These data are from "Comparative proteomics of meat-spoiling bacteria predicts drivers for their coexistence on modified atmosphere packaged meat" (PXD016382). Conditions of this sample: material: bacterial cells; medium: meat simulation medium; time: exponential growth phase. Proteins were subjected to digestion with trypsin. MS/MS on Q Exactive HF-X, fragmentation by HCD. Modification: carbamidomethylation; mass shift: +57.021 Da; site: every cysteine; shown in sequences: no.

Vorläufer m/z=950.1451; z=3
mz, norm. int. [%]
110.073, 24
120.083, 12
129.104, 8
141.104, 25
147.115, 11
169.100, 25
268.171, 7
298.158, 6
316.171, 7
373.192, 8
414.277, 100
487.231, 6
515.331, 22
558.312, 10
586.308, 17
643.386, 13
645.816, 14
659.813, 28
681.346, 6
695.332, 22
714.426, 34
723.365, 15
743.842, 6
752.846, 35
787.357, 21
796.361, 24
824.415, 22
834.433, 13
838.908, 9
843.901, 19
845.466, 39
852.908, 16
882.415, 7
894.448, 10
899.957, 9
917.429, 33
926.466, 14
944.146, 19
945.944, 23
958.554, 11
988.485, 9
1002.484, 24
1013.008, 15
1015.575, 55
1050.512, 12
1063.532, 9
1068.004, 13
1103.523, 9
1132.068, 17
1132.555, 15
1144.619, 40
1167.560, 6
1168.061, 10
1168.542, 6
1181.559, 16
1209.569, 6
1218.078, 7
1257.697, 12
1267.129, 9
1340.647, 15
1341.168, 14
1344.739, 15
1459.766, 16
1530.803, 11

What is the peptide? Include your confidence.
1) APFGGGVHTPEMHADSLEGLMAQTPGLK: 0.99

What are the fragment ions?
- y(4), 414.277
- y(10), 1015.575
- y(11), 1144.619
- y(8), 845.466
- b(15)^2, 752.846
- y(7), 714.426
- b(18)^2, 917.429
- b(13)^2, 659.813
- a(2), 141.104
- b(2), 169.100
- immonium H, 110.073
- b(16)^2, 796.361
- b(20)^2, 1002.484
- b(19)^2, 945.944
- y(5), 515.331
- b(14)^2, 695.332
- b(9), 824.415
- b(16)-H2O^2, 787.357
- precursor-H2O^3, 944.146
- b(17)-H2O^2, 843.901
- b(7), 586.308
- y(21)^2, 1132.068
- b(17)^2, 852.908
- b(12), 1181.559
- y(14), 1459.766
- y(13), 1344.739
- b(8), 723.365
- y(19)^2, 1013.008
- y(27)^3, 926.466
- y(16)^2, 834.433
- b(21)^2, 1068.004
- y(6), 643.386
- immonium F, 120.083
- y(12), 1257.697
- b(11), 1050.512
- y(1), 147.115
- y(15), 1530.803
- y(9), 958.554
- a(7), 558.312
- b(23)^2+i, 1168.061
- y(25)^2, 1267.129
- b(22)^2, 1103.523
- y(17)^2, 899.957
- y(20)^2, 1063.532
- b(4), 373.192
- y(1)-H2O, 129.104
- int PGL, 268.171
- b(3), 316.171
- b(24)^2, 1218.078
- b(23)^2, 1167.560
- b(24)-NH3^2, 1209.569
- b(15)-H2O^2, 743.842
- b(3)-H2O, 298.158